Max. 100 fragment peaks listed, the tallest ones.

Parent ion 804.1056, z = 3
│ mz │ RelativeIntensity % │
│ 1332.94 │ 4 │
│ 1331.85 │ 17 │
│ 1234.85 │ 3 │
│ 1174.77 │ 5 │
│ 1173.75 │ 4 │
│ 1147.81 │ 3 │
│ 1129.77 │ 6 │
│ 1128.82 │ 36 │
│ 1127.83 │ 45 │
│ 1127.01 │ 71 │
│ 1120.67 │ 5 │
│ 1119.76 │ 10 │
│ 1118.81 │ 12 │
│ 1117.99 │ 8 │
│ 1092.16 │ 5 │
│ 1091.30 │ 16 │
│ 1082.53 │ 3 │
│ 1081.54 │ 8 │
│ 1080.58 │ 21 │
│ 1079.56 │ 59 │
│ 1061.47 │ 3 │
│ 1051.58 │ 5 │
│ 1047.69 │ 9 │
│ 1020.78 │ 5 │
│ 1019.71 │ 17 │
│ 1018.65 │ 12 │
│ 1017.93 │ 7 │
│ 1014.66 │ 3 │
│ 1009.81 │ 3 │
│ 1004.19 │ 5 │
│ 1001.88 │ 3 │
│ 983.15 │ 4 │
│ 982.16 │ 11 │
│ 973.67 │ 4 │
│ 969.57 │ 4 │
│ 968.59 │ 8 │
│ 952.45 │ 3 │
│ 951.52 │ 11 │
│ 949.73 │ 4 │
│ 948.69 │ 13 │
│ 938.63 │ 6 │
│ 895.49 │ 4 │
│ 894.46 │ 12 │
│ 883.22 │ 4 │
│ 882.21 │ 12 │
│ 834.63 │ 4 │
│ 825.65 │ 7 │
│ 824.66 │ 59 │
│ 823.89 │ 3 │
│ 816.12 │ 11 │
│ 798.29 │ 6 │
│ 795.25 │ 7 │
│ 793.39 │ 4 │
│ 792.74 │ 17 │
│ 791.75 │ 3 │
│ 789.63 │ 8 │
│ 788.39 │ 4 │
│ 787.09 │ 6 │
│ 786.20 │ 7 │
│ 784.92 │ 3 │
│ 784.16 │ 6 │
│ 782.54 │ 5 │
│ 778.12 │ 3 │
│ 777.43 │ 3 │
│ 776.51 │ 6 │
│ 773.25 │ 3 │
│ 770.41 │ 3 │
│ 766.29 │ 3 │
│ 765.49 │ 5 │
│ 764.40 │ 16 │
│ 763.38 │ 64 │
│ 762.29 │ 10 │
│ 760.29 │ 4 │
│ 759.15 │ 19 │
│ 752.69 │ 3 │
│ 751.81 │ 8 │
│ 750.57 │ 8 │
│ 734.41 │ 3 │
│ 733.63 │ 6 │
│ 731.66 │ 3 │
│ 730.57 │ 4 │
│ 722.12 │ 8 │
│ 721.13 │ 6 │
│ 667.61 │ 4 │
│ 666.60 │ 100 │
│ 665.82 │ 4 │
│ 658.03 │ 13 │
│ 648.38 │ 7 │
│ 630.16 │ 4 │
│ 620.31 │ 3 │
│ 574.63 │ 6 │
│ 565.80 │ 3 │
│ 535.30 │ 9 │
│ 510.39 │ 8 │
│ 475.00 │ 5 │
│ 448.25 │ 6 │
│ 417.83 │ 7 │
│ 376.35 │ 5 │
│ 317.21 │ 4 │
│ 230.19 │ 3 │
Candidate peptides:
1) (tmt)-SMSLDMGQPSQANTK(tmt)K(tmt): 0.99
PTMs: a TMT 6/10/11-plex tag on the N-terminus, a TMT 6/10/11-plex tag on K15 and a TMT 6/10/11-plex tag on K16
Formula: C93[13C]12H179N24[15N]3O32S2
Intensity explained: 49%
Backbone bonds with an ion: 15 of 15
Source protein: Neurofibromin (NF1, P21359)
Position in protein: 2521-2536
Protein's organism: Homo sapiens
Measured neutral mass: 2409.295 Da
Order not fixed by the main ion series: none
Identified fragments: 317.21 = b1, 376.35 = y1, 448.25 = b2, 535.30 = b3, 648.38 = b4, 666.60 = y8++, 730.57 = y9++, 733.63 = y2, 759.15 = y10++, 763.38 = b5, 764.40 = b5 M+1, 824.66 = y11++, 834.63 = y3, 882.21 = y12++, 894.46 = b6, 895.49 = b6 M+1, 938.63 = y13++, 948.69 = y4, 949.73 = y4 M+1, 951.52 = b7, 952.45 = b7 M+1, 982.16 = y14++, 1019.71 = y5, 1020.78 = y5 M+1, 1047.69 = y15++, 1079.56 = b8, 1080.58 = b8 M+1, 1147.81 = y6, 1234.85 = y7, 1331.85 = y8, 1332.94 = y8 M+1

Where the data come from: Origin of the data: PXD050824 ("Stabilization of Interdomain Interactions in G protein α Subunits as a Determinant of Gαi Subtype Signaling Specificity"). The sample was obtained from Homo sapiens. On-bead tryptic digestion of proximity-labeled proteins, TMT 11-plex labeling, high-pH reversed-phase fractionation into eight fractions; nanoLC C18 50 cm, Orbitrap Fusion with multinotch SPS-MS3 quantitation. Proteolysis: trypsin. The fragmentation method was CID, and the measurements were made on Orbitrap Fusion. Expect fragment mass errors of up to 0.5 m/z.